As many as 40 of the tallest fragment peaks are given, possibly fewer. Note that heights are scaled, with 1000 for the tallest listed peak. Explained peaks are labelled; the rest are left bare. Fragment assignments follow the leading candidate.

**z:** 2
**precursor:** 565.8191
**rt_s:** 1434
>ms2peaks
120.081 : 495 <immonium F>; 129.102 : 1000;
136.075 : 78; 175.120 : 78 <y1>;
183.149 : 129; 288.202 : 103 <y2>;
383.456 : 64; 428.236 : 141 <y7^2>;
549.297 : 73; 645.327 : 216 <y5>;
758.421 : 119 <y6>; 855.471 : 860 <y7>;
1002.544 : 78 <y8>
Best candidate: KFPLNNELR (prob. 0.99)
Modifications: none
Chemical formula: C51H83N15O14
Theoretical neutral mass: 1129.6244 Da
Precursor error: -0.7 ppm
Backbone bonds with an ion: 6 of 8
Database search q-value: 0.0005
Protein: Conidial surface nicotinamide adenine dinucleotide glycohydrolase nadA (nadA, Q4WL81)
Location: 63-71
Measured neutral mass: 1129.624 Da
Order not shown by the fragments: N5-E7

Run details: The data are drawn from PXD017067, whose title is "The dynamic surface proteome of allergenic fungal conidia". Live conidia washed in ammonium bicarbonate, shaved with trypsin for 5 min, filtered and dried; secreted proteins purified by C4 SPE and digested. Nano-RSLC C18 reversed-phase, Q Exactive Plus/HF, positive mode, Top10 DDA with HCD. Sample conditions: material: resting conidia. Protein digestion was performed with trypsin.